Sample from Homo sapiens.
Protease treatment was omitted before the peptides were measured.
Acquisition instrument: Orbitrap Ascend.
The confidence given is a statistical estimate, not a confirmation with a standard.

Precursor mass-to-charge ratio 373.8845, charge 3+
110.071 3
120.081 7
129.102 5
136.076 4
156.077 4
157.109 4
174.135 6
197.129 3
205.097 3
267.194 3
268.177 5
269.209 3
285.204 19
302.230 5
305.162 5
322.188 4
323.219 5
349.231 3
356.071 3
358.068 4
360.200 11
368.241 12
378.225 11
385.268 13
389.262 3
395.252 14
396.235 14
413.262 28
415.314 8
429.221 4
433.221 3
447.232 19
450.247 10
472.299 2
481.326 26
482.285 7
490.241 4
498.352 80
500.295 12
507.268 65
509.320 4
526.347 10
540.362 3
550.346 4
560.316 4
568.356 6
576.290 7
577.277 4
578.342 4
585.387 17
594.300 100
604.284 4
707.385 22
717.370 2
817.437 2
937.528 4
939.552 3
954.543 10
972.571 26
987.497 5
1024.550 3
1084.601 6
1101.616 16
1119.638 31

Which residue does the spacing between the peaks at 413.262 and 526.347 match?
The observed gap, 113.085, agrees with the residue mass of leucine or isoleucine (L/I), 113.084.

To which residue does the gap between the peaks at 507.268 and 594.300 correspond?
Observed 87.032, residue mass 87.032, matched to serine (S).

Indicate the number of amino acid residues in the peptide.
Number of residues: 9.

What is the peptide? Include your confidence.
- RKQLSGQRF (confidence 0.99)

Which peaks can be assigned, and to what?
322.188 [y2+], 450.247 [y3+], 507.268 [y4+], 594.300 [y5+], 707.385 [y6+], 285.204 [b2+], 413.262 [b3+], 526.347 [b4+], 305.162 [y2-NH3+], 433.221 [y3-NH3+], 490.241 [y4-NH3+], 576.290 [y5-H2O+], 577.277 [y5-NH3+], 817.437 [y7-H2O+], 267.194 [b2-H2O+], 268.177 [b2-NH3+], 395.252 [b3-H2O+], 396.235 [b3-NH3+], 509.320 [b4-NH3+], 937.528 [b8-NH3+], 385.268 [a3+], 498.352 [a4+], 1119.638 [precursor+], 429.221 [int(SGQR)], 120.081 [F immonium]

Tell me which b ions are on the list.
b2, b3 and b4.